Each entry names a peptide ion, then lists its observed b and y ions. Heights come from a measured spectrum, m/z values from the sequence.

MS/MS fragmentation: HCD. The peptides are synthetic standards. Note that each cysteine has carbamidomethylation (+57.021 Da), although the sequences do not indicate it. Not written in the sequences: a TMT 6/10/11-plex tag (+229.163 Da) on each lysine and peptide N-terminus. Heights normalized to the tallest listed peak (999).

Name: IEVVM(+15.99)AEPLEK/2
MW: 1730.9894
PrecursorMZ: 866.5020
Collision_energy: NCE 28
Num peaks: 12
343.254 428 b1
376.276 714 y1
472.297 571 b2
505.318 143 y2
571.365 571 b3
670.434 428 b4
715.455 999 y4
817.469 143 b5
844.498 285 y5
888.506 143 b6
915.535 285 y6
1017.549 428 b7

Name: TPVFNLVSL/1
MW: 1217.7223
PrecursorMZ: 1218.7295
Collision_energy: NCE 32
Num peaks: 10
219.134 10 y2
331.218 799 b1
428.271 20 b2
527.339 579 b3
674.407 430 b4
788.450 949 b5
888.519 100 y8
901.534 999 b6
1000.603 639 b7
1087.635 180 b8

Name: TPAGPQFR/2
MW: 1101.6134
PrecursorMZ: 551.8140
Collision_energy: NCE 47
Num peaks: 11
175.119 709 y1
322.187 130 y2
331.218 789 b1
450.246 30 y3
499.308 290 b3
547.299 120 y4
556.329 999 b4
604.320 180 y5
675.357 150 y6
772.410 480 y7
781.441 50 b6

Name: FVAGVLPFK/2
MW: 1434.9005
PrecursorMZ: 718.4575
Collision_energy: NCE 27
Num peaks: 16
376.276 150 y1
377.239 330 b1
476.307 380 b2
523.344 20 y2
547.344 310 b3
604.366 110 b4
620.397 999 y3
703.434 519 b5
733.481 519 y4
816.518 739 b6
832.549 70 y5
889.571 300 y6
913.571 20 b7
960.608 320 y7
1059.676 220 y8
1060.639 40 b8

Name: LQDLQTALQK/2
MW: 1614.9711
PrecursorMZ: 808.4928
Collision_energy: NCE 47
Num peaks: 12
343.254 460 b1
376.276 220 y1
471.313 250 b2
504.334 120 y2
586.340 999 b3
617.418 60 y3
688.456 40 y4
699.424 160 b4
789.503 20 y5
827.482 150 b5
928.530 40 b6
999.567 20 b7

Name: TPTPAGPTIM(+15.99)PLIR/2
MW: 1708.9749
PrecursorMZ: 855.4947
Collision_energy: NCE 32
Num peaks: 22
175.119 220 y1
288.203 20 y2
331.218 999 b1
478.784 20 y8 2+
498.340 80 y4
507.294 10 y9 2+
529.318 250 b3
591.339 120 y11 2+
641.863 20 y12 2+
645.375 20 y5
690.389 50 y13 2+
697.408 100 b5
754.430 70 b6
859.507 20 y7
952.530 50 b8
956.560 40 y8
1013.581 70 y9
1065.614 80 b9
1084.618 20 y10
1181.671 120 y11
1212.650 40 b10
1379.771 280 y13

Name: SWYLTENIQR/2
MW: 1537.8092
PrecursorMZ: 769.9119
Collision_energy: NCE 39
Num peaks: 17
175.119 930 y1
303.178 190 y2
317.202 999 b1
416.262 121 y3
503.282 568 b2
530.305 586 y4
659.347 138 y5
666.345 775 b3
760.395 344 y6
779.429 603 b4
873.479 258 y7
880.477 258 b5
1009.519 276 b6
1036.542 327 y8
1123.562 310 b7
1222.621 190 y9
1364.705 103 b9

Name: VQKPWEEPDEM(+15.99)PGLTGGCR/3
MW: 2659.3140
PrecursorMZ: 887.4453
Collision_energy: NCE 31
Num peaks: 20
175.119 77 y1
329.239 154 b1
407.781 384 b3 2+
449.193 77 y4
457.297 77 b2
549.347 154 b5 2+
550.240 77 y5
613.869 461 b6 2+
653.282 77 y12 2+
678.390 999 b7 2+
784.430 692 b9 2+
814.555 77 b3
817.398 461 y8
848.951 384 b10 2+
922.469 230 b11 2+
1093.476 154 y10
1135.082 77 b16 2+
1243.608 77 b18 2+
1305.556 230 y12
1355.772 154 b7

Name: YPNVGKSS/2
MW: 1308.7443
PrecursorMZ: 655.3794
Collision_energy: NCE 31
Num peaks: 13
393.234 557 b1
459.266 71 y7 2+
490.286 14 b2
550.340 14 y3
559.342 71 b6 2+
602.858 57 b7 2+
604.329 29 b3
607.361 114 y4
703.398 43 b4
706.430 57 y5
760.419 29 b5
820.473 29 y6
917.525 999 y7

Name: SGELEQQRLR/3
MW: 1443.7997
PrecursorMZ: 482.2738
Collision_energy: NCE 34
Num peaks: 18
175.119 709 y1
222.656 30 y3 2+
286.685 80 y4 2+
288.203 200 y2
317.202 50 b1
350.714 929 y5 2+
374.224 100 b2
415.236 60 y6 2+
471.778 649 y7 2+
503.266 999 b3
536.299 10 y8 2+
564.810 70 y9 2+
579.309 330 b8 2+
616.350 340 b4
635.851 200 b9 2+
700.421 20 y5
745.393 240 b5
873.452 30 b6

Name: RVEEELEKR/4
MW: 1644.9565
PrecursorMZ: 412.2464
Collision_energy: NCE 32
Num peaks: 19
175.119 310 y1
193.639 90 b1 2+
266.692 999 y2 2+
307.695 120 b3 2+
331.213 70 y3 2+
372.216 160 b4 2+
386.271 20 b1
387.755 340 y4 2+
436.737 579 b5 2+
452.277 280 y5 2+
491.289 470 b8 3+
493.279 260 b6 2+
516.798 320 y6 2+
557.801 589 b7 2+
581.319 140 y7 2+
630.854 90 y8 2+
743.425 10 b4
872.468 40 b5
985.552 20 b6